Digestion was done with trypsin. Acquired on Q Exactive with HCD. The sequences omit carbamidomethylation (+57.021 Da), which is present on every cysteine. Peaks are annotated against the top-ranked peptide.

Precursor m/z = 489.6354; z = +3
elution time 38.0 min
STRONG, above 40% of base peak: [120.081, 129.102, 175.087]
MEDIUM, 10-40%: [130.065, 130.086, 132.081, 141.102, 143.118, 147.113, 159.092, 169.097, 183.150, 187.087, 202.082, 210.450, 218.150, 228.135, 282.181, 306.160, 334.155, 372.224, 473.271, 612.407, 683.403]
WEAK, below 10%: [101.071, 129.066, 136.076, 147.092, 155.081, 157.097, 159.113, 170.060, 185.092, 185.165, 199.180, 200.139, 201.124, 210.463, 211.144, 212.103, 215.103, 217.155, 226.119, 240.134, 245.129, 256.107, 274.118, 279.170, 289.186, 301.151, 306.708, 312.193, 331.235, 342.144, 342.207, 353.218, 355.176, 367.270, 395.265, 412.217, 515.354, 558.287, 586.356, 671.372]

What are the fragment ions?
147.113 is y1; 218.150 is y2; 331.235 is y3; 515.354 is y5; 612.407 is y6; 306.708 is y6(2+); 202.082 is b2; 301.151 is b3; 558.287 is b5; 671.372 is b6; 129.102 is y1-18; 130.086 is y1-17; 200.139 is y2-18; 201.124 is y2-17; 412.217 is b4-17

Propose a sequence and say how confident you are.
* SNVKEIIAPALLAK - secure